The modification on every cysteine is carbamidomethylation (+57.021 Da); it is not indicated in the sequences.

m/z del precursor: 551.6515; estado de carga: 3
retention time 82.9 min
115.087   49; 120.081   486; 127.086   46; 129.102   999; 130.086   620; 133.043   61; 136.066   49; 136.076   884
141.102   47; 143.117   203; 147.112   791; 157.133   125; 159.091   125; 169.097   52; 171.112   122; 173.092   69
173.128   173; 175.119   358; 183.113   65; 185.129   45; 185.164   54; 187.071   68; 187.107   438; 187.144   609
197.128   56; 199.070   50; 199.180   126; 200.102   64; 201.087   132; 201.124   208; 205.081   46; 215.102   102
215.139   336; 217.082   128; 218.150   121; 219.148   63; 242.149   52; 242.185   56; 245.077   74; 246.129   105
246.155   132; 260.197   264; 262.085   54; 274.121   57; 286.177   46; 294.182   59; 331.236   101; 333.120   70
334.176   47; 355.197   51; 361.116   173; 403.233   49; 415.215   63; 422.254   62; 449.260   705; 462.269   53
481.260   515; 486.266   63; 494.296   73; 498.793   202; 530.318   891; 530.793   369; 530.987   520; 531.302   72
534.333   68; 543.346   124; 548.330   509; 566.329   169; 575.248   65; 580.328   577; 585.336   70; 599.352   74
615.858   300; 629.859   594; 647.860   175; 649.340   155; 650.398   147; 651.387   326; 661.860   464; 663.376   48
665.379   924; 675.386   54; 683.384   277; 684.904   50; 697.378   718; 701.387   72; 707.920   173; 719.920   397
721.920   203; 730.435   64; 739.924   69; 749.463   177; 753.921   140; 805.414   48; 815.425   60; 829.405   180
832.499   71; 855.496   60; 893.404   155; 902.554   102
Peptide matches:
1. RK[Trimethyl]TVTAM[Oxidation]DVVYALK (long shot)
Neutral mass: 1651.933 Da
Peak annotations: 147.112 y1, 260.197 y2, 331.236 y3, 494.296 y4, 481.260 b8²⁺, 530.793 b9²⁺, 580.328 b10²⁺, 661.860 b11²⁺, 697.378 b12²⁺, 753.921 b13²⁺, 129.102 y1-H2O, 130.086 y1-NH3, 242.185 y2-H2O, 739.924 y13-H2O²⁺, 530.318 precursor-CH4SO³⁺, 334.176 int. VYA, 136.076 immonium Y

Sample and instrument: Sample origin: Phaeocystis antarctica. The enzyme used for digestion was trypsin. Instrument used: Q Exactive.